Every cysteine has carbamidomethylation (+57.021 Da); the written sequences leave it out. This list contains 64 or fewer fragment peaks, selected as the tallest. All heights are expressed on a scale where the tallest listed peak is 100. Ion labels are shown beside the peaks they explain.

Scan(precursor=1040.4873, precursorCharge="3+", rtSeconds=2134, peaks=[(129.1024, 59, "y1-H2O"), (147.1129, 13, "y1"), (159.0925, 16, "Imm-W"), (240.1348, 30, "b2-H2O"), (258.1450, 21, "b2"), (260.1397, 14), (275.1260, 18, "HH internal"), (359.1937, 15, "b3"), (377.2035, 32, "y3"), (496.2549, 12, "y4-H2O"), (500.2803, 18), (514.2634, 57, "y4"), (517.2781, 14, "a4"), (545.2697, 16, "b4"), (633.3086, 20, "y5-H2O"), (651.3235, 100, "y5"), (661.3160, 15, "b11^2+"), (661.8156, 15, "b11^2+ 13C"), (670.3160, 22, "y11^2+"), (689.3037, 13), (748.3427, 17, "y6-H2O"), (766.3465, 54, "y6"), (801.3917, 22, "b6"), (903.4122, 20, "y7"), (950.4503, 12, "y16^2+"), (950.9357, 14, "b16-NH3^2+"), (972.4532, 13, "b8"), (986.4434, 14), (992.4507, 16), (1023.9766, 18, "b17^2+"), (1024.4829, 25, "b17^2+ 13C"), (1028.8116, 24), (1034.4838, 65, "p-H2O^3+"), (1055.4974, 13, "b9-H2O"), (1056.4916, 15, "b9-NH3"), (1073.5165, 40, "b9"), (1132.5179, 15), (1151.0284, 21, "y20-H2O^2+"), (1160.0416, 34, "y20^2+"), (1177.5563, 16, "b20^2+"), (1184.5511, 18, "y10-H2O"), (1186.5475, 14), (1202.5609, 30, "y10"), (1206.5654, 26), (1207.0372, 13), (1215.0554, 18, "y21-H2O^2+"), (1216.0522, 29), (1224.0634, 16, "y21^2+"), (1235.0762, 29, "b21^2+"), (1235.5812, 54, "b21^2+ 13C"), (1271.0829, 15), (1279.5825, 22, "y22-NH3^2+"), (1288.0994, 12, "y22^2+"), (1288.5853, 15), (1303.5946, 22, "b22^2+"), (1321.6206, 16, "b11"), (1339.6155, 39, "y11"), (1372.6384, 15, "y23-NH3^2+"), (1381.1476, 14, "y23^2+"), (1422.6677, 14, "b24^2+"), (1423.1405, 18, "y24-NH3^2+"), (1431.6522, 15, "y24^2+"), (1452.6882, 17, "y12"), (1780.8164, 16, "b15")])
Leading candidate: KETWQQGNTFTCSVLHEGLHN[+0.9840]HHTEK
Est. probability: 99%
Formula: C134H199N41O44S; Share of listed intensity explained: 85%; Backbone bonds with an ion: 20 of 25; Observed mass: 3118.440 Da; Order not shown by the fragments: K1-E2, G7-N8, C12-V14, G18-L19

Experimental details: Species of origin: Homo sapiens. Conditions of this sample: strain: A375; material: cell lysate; genotype: empty vector; extract: anti-Flag immunoprecipitation. The protease here was trypsin. The instrument in this experiment was LTQ Orbitrap; ions were fragmented by HCD.